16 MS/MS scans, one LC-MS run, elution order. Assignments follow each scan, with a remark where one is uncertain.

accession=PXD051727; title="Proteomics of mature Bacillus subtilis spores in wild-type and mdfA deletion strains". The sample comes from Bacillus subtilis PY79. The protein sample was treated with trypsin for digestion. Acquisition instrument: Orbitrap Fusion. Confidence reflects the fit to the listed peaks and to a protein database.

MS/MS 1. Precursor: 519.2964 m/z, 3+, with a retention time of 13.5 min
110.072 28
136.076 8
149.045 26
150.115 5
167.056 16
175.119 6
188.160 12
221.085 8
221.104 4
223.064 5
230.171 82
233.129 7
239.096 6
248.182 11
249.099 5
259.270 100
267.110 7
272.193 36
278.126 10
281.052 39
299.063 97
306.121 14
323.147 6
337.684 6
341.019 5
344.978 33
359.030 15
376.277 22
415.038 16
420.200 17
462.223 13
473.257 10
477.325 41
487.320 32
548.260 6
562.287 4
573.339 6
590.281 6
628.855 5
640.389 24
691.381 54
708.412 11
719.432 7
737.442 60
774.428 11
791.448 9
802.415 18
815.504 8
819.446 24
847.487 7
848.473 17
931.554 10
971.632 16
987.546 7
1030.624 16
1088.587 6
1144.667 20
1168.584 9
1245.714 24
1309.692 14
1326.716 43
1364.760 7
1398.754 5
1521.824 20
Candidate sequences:
- [TMT6plex]-QGHRQ[Ammonia-loss]PYTK[TMT6plex] [tentative, 40%]
- [TMT6plex]-Q[Ammonia-loss]GHRQPYTK[TMT6plex] [doubtful, 35%]
Too few site-determining ions to place the modification firmly.
Observed mass: 1554.867 Da
Labelled peaks (first sequence): {"imm. H": 110.072, "imm. Y": 136.076, "cleaved tag": 230.171, "y1": 376.277, "internal-GHRQ[Ammonia-loss]": 462.223, "y2": 477.325, "y3": 640.389, "b4-NH3": 691.381, "b4": 708.412, "y4-H2O": 719.432, "y4": 737.442, "a5": 791.448, "b5-NH3": 802.415, "b5": 819.446, "y5": 848.473, "y6-NH3": 987.546}

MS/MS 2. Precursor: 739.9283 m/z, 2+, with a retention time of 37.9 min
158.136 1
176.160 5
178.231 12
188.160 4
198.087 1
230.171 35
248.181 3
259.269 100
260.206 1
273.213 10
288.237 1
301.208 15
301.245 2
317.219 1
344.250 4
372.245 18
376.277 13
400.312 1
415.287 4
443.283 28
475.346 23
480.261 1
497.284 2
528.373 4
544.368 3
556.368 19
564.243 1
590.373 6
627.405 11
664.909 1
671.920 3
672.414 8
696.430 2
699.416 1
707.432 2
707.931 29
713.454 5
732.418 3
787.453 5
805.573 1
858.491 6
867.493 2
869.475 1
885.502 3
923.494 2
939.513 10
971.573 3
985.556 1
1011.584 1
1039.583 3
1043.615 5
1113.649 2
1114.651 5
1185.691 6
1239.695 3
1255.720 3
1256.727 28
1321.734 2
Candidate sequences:
- [TMT6plex]-AAALANM[Oxidation]DVK[TMT6plex] selected as M+1 [confident, 99%]
Elemental formula: C58[13C]8H114N14[15N]2O19S
Explained intensity: 53%
Taxon: Bacillus subtilis
Observed mass: 1477.842 Da (M+1 peak)
Labelled peaks: {"cleaved tag": 230.171, "a1": 273.213, "b1": 301.208, "a2": 344.250, "b2": 372.245, "y1": 376.277, "a3": 415.287, "b3": 443.283, "y2": 475.346, "a4": 528.373, "b4": 556.368, "y3": 590.373, "b5": 627.405, "p-CH4SO++": 707.432, "p-CH4SO++ isotope": 707.931, "y5-CH4SO": 787.453, "y6-CH4SO": 858.491, "b8-CH4SO": 939.513, "y7-CH4SO": 971.573, "y9-CH4SO": 1113.649, "y9-CH4SO isotope": 1114.651}

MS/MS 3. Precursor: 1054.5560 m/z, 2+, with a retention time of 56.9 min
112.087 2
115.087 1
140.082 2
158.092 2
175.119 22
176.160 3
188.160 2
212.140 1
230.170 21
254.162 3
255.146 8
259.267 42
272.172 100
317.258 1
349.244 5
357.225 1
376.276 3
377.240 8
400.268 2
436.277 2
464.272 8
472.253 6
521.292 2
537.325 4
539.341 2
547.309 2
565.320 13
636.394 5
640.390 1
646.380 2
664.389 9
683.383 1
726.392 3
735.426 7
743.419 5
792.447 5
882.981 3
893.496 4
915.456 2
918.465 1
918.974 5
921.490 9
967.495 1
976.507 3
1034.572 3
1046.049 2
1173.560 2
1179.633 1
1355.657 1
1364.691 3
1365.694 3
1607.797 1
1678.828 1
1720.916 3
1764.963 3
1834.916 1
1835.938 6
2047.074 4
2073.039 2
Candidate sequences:
- [TMT6plex]-FSTVAGELGSADTVRDPR selected as M+1 [confident, 99%]
Elemental formula: C87[13C]4H148N25[15N]O31
Explained intensity: 75%
Taxon: Bacillus subtilis
Observed mass: 2107.097 Da (M+1 peak)
Labelled peaks: {"imm. R-NH3": 112.087, "y1-NH3": 158.092, "y1": 175.119, "cleaved tag": 230.170, "y2-H2O": 254.162, "y2-NH3": 255.146, "y2": 272.172, "a1": 349.244, "internal-TVR": 357.225, "b1": 377.240, "a2": 436.277, "b2": 464.272, "internal-DTVR": 472.253, "a3": 537.325, "b3-H2O": 547.309, "b3": 565.320, "a4": 636.394, "b4-H2O": 646.380, "b4": 664.389, "y6-NH3": 726.392, "b5": 735.426, "y6": 743.419, "b6": 792.447, "a7": 893.496, "b16++": 918.465, "b16++ isotope": 918.974, "b7": 921.490, "b8": 1034.572, "y13-NH3": 1355.657, "b12": 1364.691, "b12 isotope": 1365.694, "b15": 1720.916, "b16": 1835.938}

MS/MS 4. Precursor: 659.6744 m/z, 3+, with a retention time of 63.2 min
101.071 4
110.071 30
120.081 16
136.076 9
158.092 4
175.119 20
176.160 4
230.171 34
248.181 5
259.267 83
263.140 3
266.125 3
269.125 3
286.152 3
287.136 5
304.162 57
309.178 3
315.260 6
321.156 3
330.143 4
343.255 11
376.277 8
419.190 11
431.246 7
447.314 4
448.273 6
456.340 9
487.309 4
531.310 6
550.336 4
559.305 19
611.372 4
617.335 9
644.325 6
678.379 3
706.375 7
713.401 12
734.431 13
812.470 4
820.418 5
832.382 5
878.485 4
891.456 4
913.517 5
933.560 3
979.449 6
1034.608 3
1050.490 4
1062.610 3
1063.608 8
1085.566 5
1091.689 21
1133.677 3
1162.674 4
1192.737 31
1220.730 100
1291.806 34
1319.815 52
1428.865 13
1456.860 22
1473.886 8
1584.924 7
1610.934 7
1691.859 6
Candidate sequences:
- [TMT6plex]-SNQFNAGDTVYVIYR selected as M+1 [confident, 99%]
Elemental formula: C86[13C]4H135N22[15N]O27
Explained intensity: 21%
Taxon: Bacillus subtilis
Observed mass: 1976.001 Da (M+1 peak)
Labelled peaks: {"imm. Q": 101.071, "imm. F": 120.081, "imm. Y": 136.076, "y1-NH3": 158.092, "y1": 175.119, "cleaved tag": 230.171, "y2-NH3": 321.156, "b2": 431.246, "a3": 531.310, "y4": 550.336, "b3": 559.305, "a4": 678.379, "b4": 706.375, "y5": 713.401, "y6": 812.470, "b5": 820.418, "b6": 891.456, "y7": 913.517, "y9": 1085.566}

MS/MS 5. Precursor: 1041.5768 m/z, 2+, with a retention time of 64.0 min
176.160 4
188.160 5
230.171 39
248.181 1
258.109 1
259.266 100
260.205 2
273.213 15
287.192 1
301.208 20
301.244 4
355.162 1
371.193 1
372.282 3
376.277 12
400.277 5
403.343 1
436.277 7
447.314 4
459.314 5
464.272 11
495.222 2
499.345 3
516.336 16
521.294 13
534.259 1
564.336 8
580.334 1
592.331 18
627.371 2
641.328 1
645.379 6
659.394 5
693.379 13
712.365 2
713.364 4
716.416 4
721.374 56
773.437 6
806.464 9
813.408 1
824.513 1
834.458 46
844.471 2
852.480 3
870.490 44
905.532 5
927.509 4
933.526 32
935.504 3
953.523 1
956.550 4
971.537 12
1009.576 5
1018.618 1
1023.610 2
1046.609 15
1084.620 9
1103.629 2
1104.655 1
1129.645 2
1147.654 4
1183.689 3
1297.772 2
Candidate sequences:
- [TMT6plex]-AYGAELVLTP[Oxidation]GAEGMK[TMT6plex] selected as M+1 [leaning, 65%]
- [TMT6plex]-AYGAELVLTPGAEGM[Oxidation]K[TMT6plex] selected as M+1 [doubtful, 35%]
Too few site-determining ions to place the modification firmly.
Taxon: Bacillus subtilis
Observed mass: 2081.139 Da (M+1 peak)
Labelled peaks (first sequence): {"cleaved tag": 230.171, "internal-GAE": 258.109, "a1": 273.213, "b1": 301.208, "internal-GAEL": 371.193, "y1": 376.277, "a2": 436.277, "b2": 464.272, "b3": 521.294, "y3": 564.336, "b4": 592.331, "y4": 693.379, "b5": 721.374, "a6": 806.464, "b6": 834.458, "a7": 905.532, "b7": 933.526, "a8": 1018.618, "b8": 1046.609, "b9-H2O": 1129.645, "b9": 1147.654}

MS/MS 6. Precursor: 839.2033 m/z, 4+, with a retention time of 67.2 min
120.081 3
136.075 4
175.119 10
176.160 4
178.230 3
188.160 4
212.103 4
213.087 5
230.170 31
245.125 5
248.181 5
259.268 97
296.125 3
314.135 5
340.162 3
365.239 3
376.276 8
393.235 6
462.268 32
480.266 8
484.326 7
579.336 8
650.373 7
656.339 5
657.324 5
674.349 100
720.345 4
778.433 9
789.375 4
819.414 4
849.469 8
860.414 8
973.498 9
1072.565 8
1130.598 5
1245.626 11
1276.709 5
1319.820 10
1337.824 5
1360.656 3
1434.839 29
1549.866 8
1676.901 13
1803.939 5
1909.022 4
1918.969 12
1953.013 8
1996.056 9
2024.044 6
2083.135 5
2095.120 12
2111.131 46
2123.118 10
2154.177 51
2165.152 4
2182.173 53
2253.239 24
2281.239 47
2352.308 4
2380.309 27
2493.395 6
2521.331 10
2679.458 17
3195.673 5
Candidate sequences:
- [TMT6plex]-YSVAQALK[TMT6plex]N[Deamidated]DRYGANAVVIADPDTVSR selected as M+1 [fairly confident, 90%]
Elemental formula: C141[13C]8H240N38[15N]2O47
Explained intensity: 74%
Taxon: Bacillus subtilis
Observed mass: 3352.784 Da (M+1 peak)
Labelled peaks: {"imm. Y": 136.075, "y1": 175.119, "internal-DP": 213.087, "cleaved tag": 230.170, "y2-NH3": 245.125, "internal-PDT-H2O": 296.125, "internal-PDT": 314.135, "a1": 365.239, "b1": 393.235, "y4": 462.268, "b2": 480.266, "b3": 579.336, "b4": 650.373, "y6-H2O": 656.339, "y6-NH3": 657.324, "y6": 674.349, "b5": 778.433, "y7": 789.375, "b6": 849.469, "y8": 860.414, "y9": 973.498, "y10": 1072.565, "b8": 1319.820, "b9": 1434.839, "b10": 1549.866, "p++": 1676.901, "y17": 1803.939, "b13-NH3": 1909.022, "y18": 1918.969, "a15": 2083.135, "b15": 2111.131, "a16": 2154.177, "b16-NH3": 2165.152, "b16": 2182.173, "a17": 2253.239, "b17": 2281.239, "a18": 2352.308, "b18": 2380.309, "b19": 2493.395, "b21": 2679.458}

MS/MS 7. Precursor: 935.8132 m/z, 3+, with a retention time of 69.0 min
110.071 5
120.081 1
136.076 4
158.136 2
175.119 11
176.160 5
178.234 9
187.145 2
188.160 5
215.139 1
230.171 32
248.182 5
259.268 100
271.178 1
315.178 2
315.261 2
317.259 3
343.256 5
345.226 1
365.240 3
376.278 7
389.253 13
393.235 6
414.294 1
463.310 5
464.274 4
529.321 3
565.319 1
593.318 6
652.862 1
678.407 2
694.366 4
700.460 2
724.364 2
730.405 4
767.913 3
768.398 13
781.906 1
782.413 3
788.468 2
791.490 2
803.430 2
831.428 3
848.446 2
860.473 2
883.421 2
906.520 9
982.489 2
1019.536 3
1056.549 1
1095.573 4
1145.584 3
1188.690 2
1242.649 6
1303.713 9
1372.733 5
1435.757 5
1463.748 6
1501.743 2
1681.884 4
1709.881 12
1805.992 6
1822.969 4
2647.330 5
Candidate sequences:
- [TMT6plex]-YAETHK[TMT6plex]DC[Carbamidomethyl]VFLVDTYDTLR selected as M+1 [confident, 99%]
Elemental formula: C120[13C]8H196N28[15N]2O38S
Explained intensity: 45%
Taxon: Bacillus subtilis
Observed mass: 2804.418 Da (M+1 peak)
Labelled peaks: {"imm. H": 110.071, "imm. F": 120.081, "imm. Y": 136.076, "y1": 175.119, "cleaved tag": 230.171, "y2-NH3": 271.178, "a1": 365.240, "y3": 389.253, "b1": 393.235, "b2": 464.274, "a3": 565.319, "b3": 593.318, "b4": 694.366, "y6": 768.398, "b9++": 781.906, "b9++ isotope": 782.413, "a5": 803.430, "b5": 831.428, "y7": 883.421, "y8": 982.489, "y9": 1095.573, "b6": 1188.690, "y10": 1242.649, "b7": 1303.713, "a8": 1435.757, "b8": 1463.748, "y12": 1501.743, "a10": 1681.884, "b10": 1709.881, "b11": 1822.969}

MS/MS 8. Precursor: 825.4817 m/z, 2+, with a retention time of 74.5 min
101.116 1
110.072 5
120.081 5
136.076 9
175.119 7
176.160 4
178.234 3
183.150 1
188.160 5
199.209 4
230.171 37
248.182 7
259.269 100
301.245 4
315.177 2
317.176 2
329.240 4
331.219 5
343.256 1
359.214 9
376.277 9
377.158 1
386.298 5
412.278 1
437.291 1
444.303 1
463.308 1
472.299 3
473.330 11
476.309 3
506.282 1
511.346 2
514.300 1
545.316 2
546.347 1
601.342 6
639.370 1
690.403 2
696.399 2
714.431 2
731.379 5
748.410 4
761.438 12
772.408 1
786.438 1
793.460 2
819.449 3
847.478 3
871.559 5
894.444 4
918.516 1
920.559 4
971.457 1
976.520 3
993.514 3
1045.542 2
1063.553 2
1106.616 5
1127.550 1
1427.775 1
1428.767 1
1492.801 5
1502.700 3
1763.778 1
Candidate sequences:
- [TMT6plex]-EIEFVESLPK[TMT6plex] selected as M+1 [confident, 99%]
Elemental formula: C71[13C]8H127N13[15N]2O22
Explained intensity: 29%
Taxon: Bacillus subtilis
Observed mass: 1648.949 Da (M+1 peak)
Labelled peaks: {"imm. F": 120.081, "cleaved tag": 230.171, "a1": 331.219, "b1": 359.214, "y1": 376.277, "a2": 444.303, "b2": 472.299, "y2": 473.330, "b3": 601.342, "b4": 748.410, "b5": 847.478, "b6": 976.520, "b7-H2O": 1045.542, "b7": 1063.553}

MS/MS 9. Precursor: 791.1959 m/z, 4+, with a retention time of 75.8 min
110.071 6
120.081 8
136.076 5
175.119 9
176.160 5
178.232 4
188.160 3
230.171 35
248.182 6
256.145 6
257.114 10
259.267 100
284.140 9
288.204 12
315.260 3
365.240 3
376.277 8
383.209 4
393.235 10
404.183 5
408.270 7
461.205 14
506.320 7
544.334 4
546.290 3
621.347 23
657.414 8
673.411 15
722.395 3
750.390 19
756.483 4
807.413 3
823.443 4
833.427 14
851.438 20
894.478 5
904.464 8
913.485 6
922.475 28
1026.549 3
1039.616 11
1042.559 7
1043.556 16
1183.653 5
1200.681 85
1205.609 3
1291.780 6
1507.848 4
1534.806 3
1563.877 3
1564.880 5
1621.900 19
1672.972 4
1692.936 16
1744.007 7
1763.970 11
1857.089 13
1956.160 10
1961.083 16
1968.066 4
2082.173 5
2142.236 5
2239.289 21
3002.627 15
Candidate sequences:
- [TMT6plex]-YIDETAPWVLAK[TMT6plex]DPAK[TMT6plex]EEELR selected as M+1 [confident, 99%]
Elemental formula: C136[13C]12H233N30[15N]3O42
Explained intensity: 56%
Taxon: Bacillus subtilis
Observed mass: 3160.754 Da (M+1 peak)
Labelled peaks: {"imm. Y": 136.076, "y1": 175.119, "cleaved tag": 230.171, "internal-PW-CO": 256.145, "internal-PW": 284.140, "y2": 288.204, "a1": 365.240, "internal-PWV": 383.209, "b1": 393.235, "b2": 506.320, "internal-AK[TMT6plex]D": 544.334, "y4": 546.290, "b3": 621.347, "internal-LAK[TMT6plex]D": 657.414, "a4": 722.395, "b4": 750.390, "a5": 823.443, "b5-H2O": 833.427, "b5": 851.438, "a6": 894.478, "b6-H2O": 904.464, "internal-PAK[TMT6plex]EEE": 913.485, "b6": 922.475, "y8-NH3": 1183.653, "y8": 1200.681, "b8": 1205.609, "y10": 1672.972, "y11": 1744.007, "y12": 1857.089, "y13": 1956.160, "b13": 1961.083, "y14": 2142.236, "y15": 2239.289}

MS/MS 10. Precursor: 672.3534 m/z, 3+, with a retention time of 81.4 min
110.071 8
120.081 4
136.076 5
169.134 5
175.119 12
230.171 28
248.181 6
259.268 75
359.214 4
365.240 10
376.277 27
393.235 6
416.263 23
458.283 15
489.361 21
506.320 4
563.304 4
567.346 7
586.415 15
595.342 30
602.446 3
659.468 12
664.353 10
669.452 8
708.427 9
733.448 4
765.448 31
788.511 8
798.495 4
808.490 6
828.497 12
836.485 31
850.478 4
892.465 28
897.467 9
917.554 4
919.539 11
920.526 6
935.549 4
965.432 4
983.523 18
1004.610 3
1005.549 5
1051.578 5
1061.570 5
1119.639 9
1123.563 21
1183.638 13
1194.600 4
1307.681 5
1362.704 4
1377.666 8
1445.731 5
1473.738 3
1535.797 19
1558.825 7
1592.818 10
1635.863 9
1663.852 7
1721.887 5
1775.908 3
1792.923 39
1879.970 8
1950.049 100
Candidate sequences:
- [TMT6plex]-YLM[Oxidation]GVGSPDALIDGAIR with a sodium ion in place of a proton (+21.982 Da) (unlocalised) [tentative, 40%]
Observed mass: 2014.038 Da
Labelled peaks: {"imm. Y": 136.076, "y1": 175.119, "cleaved tag": 230.171, "a1": 365.240, "b1": 393.235, "y4": 416.263, "b2": 506.320, "y8": 828.497, "b9-CH4SO": 1123.563, "b10-CH4SO": 1194.600, "b11-CH4SO": 1307.681, "y14": 1362.704, "y15-CH4SO": 1445.731, "b13-CH4SO": 1535.797, "y16-CH4SO": 1558.825, "b14-CH4SO": 1592.818, "b15-CH4SO": 1663.852}

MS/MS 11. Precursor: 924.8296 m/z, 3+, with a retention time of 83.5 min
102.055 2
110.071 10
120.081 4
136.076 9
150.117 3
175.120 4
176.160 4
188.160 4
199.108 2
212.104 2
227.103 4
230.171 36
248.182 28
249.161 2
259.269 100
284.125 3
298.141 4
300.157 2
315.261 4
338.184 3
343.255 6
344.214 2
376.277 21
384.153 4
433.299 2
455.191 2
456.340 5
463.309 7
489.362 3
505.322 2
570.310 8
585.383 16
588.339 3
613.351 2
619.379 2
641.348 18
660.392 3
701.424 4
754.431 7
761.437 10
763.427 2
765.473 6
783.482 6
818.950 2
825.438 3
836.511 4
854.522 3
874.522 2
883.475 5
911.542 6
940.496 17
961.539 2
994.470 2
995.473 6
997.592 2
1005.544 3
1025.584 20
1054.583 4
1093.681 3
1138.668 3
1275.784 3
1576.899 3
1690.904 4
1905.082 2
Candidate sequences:
- [TMT6plex]-LIEPTAGNIYIDGDMITNM[Oxidation]SK[TMT6plex] selected as M+2 [fairly confident, 85%]
Elemental formula: C115[13C]8H202N26[15N]2O39S2
Explained intensity: 37%
Taxon: Bacillus subtilis
Observed mass: 2771.467 Da (M+2 peak)
Labelled peaks: {"imm. E": 102.055, "imm. Y": 136.076, "cleaved tag": 230.171, "a1": 315.261, "b1": 343.255, "y1": 376.277, "b2": 456.340, "y2": 463.309, "b3": 585.383, "y4-CH4SO": 660.392, "y5-CH4SO": 761.437, "b5-H2O": 765.473, "b5": 783.482, "y5": 825.438, "b6-H2O": 836.511, "b6": 854.522, "y6-CH4SO": 874.522, "b7": 911.542, "a8": 997.592, "b8": 1025.584, "b9": 1138.668}

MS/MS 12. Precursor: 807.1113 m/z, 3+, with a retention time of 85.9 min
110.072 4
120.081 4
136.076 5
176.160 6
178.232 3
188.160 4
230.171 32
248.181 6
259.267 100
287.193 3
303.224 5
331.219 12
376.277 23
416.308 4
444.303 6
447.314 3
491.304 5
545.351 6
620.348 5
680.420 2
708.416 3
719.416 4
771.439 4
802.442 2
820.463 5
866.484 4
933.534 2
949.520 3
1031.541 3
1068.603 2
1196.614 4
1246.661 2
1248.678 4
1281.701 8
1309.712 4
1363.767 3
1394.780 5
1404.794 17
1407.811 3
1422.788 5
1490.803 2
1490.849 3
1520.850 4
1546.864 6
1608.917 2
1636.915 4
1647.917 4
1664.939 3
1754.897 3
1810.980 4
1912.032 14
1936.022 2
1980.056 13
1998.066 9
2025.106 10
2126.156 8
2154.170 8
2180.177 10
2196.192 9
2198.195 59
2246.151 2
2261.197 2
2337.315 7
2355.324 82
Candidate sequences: no reliable match
Observed mass: 2418.312 Da

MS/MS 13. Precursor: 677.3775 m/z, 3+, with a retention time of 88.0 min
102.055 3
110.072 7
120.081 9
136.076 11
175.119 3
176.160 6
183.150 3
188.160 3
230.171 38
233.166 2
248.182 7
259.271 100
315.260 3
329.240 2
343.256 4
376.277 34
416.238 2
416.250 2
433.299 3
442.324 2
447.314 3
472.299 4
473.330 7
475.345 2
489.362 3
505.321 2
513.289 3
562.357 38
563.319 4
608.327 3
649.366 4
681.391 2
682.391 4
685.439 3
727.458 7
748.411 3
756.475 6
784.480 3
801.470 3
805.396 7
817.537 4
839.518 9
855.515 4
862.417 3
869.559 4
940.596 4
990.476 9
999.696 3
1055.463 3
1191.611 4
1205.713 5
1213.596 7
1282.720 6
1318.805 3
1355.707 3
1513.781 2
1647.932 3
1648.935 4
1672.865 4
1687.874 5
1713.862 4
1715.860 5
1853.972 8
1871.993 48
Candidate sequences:
- [TMT6plex]-GEPYEGQVAIAAVILNR selected as M+1 [leaning, 80%]
Observed mass: 2029.111 Da (M+1 peak)
Labelled peaks: {"imm. E": 102.055, "imm. Y": 136.076, "y1": 175.119, "cleaved tag": 230.171, "b2": 416.238, "b3": 513.289, "y6": 685.439, "y7": 756.475, "b5": 805.396, "b6": 862.417, "y8": 869.559, "y9": 940.596, "b7": 990.476}

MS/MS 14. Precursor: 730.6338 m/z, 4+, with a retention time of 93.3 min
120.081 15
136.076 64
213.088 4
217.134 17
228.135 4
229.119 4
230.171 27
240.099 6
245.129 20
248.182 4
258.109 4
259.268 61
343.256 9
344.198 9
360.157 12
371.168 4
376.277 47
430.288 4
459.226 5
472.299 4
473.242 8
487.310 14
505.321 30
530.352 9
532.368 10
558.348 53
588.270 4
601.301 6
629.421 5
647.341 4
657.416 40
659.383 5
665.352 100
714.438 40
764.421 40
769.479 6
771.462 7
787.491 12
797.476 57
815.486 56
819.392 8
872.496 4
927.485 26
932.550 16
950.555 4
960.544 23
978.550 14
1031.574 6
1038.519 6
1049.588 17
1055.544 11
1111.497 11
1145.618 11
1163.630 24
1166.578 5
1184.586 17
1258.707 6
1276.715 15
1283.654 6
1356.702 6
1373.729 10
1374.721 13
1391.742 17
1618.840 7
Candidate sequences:
- [TMT6plex]-ISGAVGTYANIDPFVEQYVC[Carbamidomethyl]EK[TMT6plex] selected as M+1 [confident, 99%]
Elemental formula: C126[13C]8H206N28[15N]2O40S
Explained intensity: 87%
Taxon: Bacillus subtilis
Observed mass: 2918.506 Da (M+1 peak)
Labelled peaks: {"imm. F": 120.081, "imm. Y": 136.076, "internal-DP": 213.088, "internal-PF-CO": 217.134, "internal-NI": 228.135, "internal-ID": 229.119, "cleaved tag": 230.171, "internal-EQ-H2O": 240.099, "internal-PF": 245.129, "internal-EQ": 258.109, "b1": 343.256, "internal-PFV": 344.198, "internal-DPF": 360.157, "y1": 376.277, "b2": 430.288, "internal-DPFV": 459.226, "internal-IDPF": 473.242, "b3": 487.310, "y2": 505.321, "a4": 530.352, "b4": 558.348, "internal-PFVEQ": 601.301, "a5": 629.421, "y3-H2O": 647.341, "b5": 657.416, "y3": 665.352, "b6": 714.438, "y4": 764.421, "a7": 787.491, "b7-H2O": 797.476, "b7": 815.486, "y5": 927.485, "a8": 950.555, "b8-H2O": 960.544, "b8": 978.550, "b9-H2O": 1031.574, "y6-NH3": 1038.519, "b9": 1049.588, "y6": 1055.544, "b10-H2O": 1145.618, "b10": 1163.630, "y7-H2O": 1166.578, "y7": 1184.586, "b11-H2O": 1258.707, "b11": 1276.715, "y8": 1283.654, "b12-H2O": 1373.729, "b12-NH3": 1374.721, "b12": 1391.742, "b14-NH3": 1618.840}

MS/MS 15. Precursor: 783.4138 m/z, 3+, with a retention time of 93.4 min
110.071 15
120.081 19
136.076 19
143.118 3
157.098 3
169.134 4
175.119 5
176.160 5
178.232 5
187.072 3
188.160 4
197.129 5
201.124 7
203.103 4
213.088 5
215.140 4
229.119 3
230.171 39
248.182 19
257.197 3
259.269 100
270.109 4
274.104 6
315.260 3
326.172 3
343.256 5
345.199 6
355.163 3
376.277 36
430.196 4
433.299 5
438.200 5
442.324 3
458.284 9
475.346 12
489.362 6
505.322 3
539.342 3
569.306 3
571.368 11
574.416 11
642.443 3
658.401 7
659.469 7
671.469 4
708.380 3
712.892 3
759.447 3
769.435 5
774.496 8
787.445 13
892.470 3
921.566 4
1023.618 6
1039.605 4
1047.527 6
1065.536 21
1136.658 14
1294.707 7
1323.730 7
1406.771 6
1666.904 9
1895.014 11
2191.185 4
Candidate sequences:
- [TMT6plex]-DLLSEYDFPGDD[Dehydrated]VPVVK[TMT6plex] [tentative, 45%]
- [TMT6plex]-DLLSEYDFPGD[Dehydrated]DVPVVK[TMT6plex] [tentative, 45%]
Too few site-determining ions to place the modification firmly.
Taxon: Bacillus subtilis
Observed mass: 2347.220 Da
Labelled peaks (first sequence): {"imm. F": 120.081, "imm. Y": 136.076, "cleaved tag": 230.171, "internal-PGD": 270.109, "b1": 345.199, "y1": 376.277, "b2": 458.284, "y2": 475.346, "b3": 571.368, "y3": 574.416, "b4": 658.401, "y4": 671.469, "a5": 759.447, "b5-H2O": 769.435, "b5": 787.445, "y8": 1039.605, "b7-H2O": 1047.527, "b7": 1065.536, "y9": 1136.658}

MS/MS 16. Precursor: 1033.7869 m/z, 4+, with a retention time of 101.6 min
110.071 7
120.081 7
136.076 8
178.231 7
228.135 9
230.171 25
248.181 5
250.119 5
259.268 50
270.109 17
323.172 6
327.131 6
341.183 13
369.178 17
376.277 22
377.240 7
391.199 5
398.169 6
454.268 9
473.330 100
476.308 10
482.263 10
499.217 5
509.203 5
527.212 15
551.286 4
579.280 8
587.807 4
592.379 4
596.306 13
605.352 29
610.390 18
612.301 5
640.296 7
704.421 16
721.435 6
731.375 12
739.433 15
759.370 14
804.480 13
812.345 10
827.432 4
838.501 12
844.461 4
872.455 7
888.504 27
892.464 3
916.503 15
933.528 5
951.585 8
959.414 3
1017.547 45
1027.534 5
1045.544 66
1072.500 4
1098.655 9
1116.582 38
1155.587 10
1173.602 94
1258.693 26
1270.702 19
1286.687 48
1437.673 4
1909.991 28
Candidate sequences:
- [TMT6plex]-FVEVM[Oxidation]EEAGLPNGVLNYIPGDGAEIGDFLVEHPK[TMT6plex] selected as M+2 [tentative, 55%]
- [TMT6plex]-FVEVM[Oxidation]EEAGLPN[Deamidated]GVLNYIPGDGAEIGDFLVEHPK[TMT6plex] selected as M+1 [doubtful, 30%]
- [TMT6plex]-FVEVM[Oxidation]EEAGLPNGVLN[Deamidated]YIPGDGAEIGDFLVEHPK[TMT6plex] selected as M+1 [doubtful, 5%]
Either deamidation, or the instrument picked a heavier isotope.
Taxon: Bacillus subtilis
Observed mass: 4131.118 Da (M+2 peak)
Labelled peaks (first sequence): {"imm. H": 110.071, "imm. F": 120.081, "imm. Y": 136.076, "cleaved tag": 230.171, "internal-PGD": 270.109, "internal-PGDG": 327.131, "y1": 376.277, "b1": 377.240, "internal-LNY": 391.199, "internal-PGDGA": 398.169, "y2": 473.330, "b2": 476.308, "internal-PGDGAE": 527.212, "y3-H2O": 592.379, "b3": 605.352, "y3": 610.390, "b4": 704.421, "y4": 739.433, "y5": 838.501, "b6-CH4SO": 916.503, "y6": 951.585, "b7-CH4SO": 1045.544, "y7": 1098.655, "b8-CH4SO": 1116.582, "b9-CH4SO": 1173.602, "y9": 1270.702, "b10-CH4SO": 1286.687, "y16": 1909.991}